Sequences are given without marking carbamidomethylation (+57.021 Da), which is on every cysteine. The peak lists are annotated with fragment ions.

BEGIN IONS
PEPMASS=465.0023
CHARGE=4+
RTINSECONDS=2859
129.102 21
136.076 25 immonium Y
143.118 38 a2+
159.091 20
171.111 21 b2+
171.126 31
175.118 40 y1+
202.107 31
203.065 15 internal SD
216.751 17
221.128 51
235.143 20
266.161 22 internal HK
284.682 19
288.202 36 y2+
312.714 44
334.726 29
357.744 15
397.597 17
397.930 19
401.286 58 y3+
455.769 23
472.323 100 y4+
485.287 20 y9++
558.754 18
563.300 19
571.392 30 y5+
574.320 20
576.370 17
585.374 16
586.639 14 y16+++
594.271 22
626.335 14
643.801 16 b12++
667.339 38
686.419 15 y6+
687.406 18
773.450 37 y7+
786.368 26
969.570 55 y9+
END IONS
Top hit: VASDSYHKPVSDVALLR, 99%
PTMs: none | Formula: C82H133N23O26 | Monoisotopic mass: 1855.9792 Da | Explained intensity: 49% | Bonds covered: 10 of 16 | From protein: Lactase/phlorizin hydrolase (Lct, F8VPT3) | Position in protein: 430-446

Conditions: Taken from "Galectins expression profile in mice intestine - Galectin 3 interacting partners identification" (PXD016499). Taxon: Mus musculus. Recorded for this sample: strain: C57BL/6; material: jejunum enterocytes. The peptides result from digestion with trypsin. Which fragmentation method? HCD.